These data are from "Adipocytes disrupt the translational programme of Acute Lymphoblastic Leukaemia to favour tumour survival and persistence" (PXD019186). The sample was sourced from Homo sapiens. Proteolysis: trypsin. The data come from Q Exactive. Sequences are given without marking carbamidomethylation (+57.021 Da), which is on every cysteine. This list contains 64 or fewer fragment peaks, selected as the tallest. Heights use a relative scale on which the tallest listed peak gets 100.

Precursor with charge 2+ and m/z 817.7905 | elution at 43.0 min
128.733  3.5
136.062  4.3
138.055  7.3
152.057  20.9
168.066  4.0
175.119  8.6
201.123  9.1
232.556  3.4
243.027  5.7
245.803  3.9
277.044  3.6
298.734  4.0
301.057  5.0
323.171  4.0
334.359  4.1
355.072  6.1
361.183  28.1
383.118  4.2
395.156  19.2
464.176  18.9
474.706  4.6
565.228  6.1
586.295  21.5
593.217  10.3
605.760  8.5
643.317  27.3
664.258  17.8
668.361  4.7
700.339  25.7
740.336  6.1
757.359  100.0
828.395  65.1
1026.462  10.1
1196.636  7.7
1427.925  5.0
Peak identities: y1+ +R (175.119), y3+ +GE (361.183), y5+ +PQ (586.295), y6+ +G (643.317), y7+ +G (700.339), y8+ +G (757.359), y9+ +A (828.395), y8-NH3+ (740.336), y11-H3PO4+ (1026.462), a2+ (201.123)
Putative IDs:
  EVS[Phospho]DS[Phospho]EAGGGPQGER: 99%
Modified residues: phosphorylation on S3 and phosphorylation on S5
Monoisotopic mass: 1633.5658 Da
Error: +0.4 ppm
Matched intensity: 62%
Bond coverage: 7 of 14
Neutral mass: 1633.566 Da
Residues whose order the peaks leave open: E1-E6, P11-Q12, G13-E14